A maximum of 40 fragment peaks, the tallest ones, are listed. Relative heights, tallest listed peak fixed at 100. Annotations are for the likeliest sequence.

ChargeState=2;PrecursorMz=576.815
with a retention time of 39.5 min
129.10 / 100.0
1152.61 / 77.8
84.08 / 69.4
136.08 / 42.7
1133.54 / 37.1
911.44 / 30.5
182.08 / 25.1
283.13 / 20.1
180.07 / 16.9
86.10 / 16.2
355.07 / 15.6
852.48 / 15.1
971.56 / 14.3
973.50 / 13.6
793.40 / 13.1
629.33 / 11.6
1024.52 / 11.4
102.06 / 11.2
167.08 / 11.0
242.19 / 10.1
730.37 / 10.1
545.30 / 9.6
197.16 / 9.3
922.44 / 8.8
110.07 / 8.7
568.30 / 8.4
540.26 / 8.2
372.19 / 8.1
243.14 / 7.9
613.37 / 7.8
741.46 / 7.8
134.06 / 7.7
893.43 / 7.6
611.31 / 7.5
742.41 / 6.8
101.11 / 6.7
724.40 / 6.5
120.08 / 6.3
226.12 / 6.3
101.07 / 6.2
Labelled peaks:
84.08: imm. K-NH3
86.10: imm. L/I
101.11: a1
102.06: imm. E
136.08: imm. Y
182.08: y1
242.19: b2
283.13: y2
372.19: int NKE
540.26: y4
568.30: parent-NH3++
613.37: b6
741.46: b7
852.48: b8-H2O
893.43: y8-H2O
911.44: y8
1024.52: y9
Sequence: KLSGLNKETY
Confidence: 99%
Elemental formula: C51H85N13O17
Intensity explained: 43%
Species: Homo sapiens
Stretches of unproven order: S3-N6

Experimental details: Sample: Homo sapiens. Conditions of this sample: extract: MHC class I immunoprecipitated peptides. Data were acquired on peptides that had not been treated with a protease. Measured on orbitrap.